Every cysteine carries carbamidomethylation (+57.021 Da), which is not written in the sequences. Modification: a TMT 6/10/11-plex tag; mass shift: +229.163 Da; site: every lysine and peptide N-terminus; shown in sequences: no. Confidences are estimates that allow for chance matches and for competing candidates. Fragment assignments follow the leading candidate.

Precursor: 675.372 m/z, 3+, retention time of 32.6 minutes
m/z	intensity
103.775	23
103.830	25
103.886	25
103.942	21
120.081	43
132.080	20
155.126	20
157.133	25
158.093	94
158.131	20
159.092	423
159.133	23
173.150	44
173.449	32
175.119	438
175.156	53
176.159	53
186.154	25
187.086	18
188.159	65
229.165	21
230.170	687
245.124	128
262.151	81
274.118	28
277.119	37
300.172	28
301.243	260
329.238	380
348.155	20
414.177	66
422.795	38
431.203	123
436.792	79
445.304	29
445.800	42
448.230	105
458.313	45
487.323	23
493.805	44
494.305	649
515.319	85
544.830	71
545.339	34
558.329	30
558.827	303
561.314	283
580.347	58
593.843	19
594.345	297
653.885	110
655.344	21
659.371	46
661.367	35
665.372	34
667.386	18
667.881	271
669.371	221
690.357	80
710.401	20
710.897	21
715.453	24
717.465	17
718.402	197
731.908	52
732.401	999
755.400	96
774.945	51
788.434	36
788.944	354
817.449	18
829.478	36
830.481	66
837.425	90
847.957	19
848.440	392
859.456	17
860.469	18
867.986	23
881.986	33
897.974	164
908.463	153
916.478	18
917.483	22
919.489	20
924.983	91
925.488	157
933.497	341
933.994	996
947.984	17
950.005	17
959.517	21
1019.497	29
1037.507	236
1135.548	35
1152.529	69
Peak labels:
732.40,b8^2
230.17,tag ion
494.31,b4^2
175.12,y1
159.09,immonium W
848.44,y11^2
329.24,b1
788.94,b9^2
558.83,b5^2
594.35,b6^2
561.31,y4
667.88,b7^2
301.24,a1
1037.51,y8
669.37,prec-H2O^3
908.46,y7
245.12,y2-NH3
431.20,y3-NH3
448.23,y3
755.40,y10^2
158.09,y1-NH3
837.43,y6
515.32,b2
262.15,y2
690.36,y5
436.79,b3^2
1152.53,y9
659.37,b7-NH3^2
120.08,immonium F
277.12,int FE
881.99,b10^2
1019.50,y8-H2O
300.17,int IW
274.12,int WS
487.32,a2
348.16,int EAF
Peptide: VWKDEAFEIWSR, near certain, 99%
Molecular formula: C90[13C]8H144N20[15N]2O24
Share of listed intensity explained: 67%
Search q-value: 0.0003
Measured neutral mass: 2023.094 Da
Order not fixed by the main ion series: none

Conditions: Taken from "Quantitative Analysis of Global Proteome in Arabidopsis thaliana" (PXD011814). Sample from Arabidopsis thaliana. Recorded for this sample: material: seedling. Digestion protease: trypsin. The fragmentation method was HCD, and the measurements were made on Q Exactive.